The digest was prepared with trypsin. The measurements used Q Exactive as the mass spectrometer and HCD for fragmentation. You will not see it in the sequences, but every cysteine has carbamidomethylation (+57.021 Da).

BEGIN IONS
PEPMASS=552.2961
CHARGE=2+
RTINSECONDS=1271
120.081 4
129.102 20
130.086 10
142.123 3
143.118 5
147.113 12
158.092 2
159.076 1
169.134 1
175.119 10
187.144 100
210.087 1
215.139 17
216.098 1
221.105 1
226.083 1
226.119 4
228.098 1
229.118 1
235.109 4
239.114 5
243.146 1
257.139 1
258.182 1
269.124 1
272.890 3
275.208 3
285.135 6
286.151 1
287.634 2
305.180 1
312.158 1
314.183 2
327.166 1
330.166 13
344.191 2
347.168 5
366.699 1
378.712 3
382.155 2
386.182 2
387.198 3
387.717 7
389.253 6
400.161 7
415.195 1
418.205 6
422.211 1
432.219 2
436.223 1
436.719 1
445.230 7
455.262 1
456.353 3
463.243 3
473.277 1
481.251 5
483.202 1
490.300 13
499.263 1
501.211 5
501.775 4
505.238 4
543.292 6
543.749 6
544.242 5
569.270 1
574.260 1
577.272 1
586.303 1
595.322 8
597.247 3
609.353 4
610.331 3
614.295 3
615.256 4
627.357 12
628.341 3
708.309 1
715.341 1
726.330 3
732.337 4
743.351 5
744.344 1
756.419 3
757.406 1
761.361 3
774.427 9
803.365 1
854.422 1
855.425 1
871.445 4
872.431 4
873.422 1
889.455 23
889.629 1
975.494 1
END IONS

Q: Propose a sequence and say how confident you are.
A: TLDFHTNKK (confidence 99%)

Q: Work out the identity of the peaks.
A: 187.144 a2 | 889.455 y7 | 129.102 y1-H2O | 215.139 b2 | 330.166 b3 | 490.300 y4 | 627.357 y5 | 147.113 y1 | 130.086 y1-NH3 | 774.427 y6 | 400.161 internal-DFH | 445.230 y7²⁺ | 387.717 y6²⁺ | 285.135 internal-FH | 543.292 precursor-H2O²⁺ | 389.253 y3 | 481.251 internal-HTNK | 239.114 internal-HT | 501.211 internal-DFHT | 872.431 y7-NH3 | 871.445 y7-H2O | 501.775 y8²⁺ | 609.353 y5-H2O | 120.081 imm(F) | 614.295 b5 | 610.331 y5-NH3 | 275.208 y2 | 378.712 y6-H2O²⁺ | 756.419 y6-H2O | 314.183 y5²⁺ | 344.191 internal-TNK | 386.182 internal-FHT | 715.341 b6 | 312.158 b3-H2O | 216.098 internal-TN | 221.105 internal-HT-H2O | 243.146 internal-NK | 473.277 y4-NH3 | 436.719 y7-NH3²⁺ | 586.303 a5 | 415.195 b7²⁺ | 757.406 y6-NH3 | 258.182 y2-NH3 | 305.180 y5-H2O²⁺ | 257.139 internal-FH-CO | 229.118 internal-LD | 436.223 y7-H2O²⁺

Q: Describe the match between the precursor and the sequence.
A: The expected m/z is 552.2958, making the error +0.5 ppm.

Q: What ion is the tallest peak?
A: The peak at m/z 187.144 comes from a2, that is, the first 2 residues (TL), charge 1+, minus CO.

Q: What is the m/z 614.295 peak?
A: m/z 614.295 corresponds to b5, i.e. the first 5 residues (TLDFH), charge 1+.

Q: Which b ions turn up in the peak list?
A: b2, b3, b5, b6 and b7.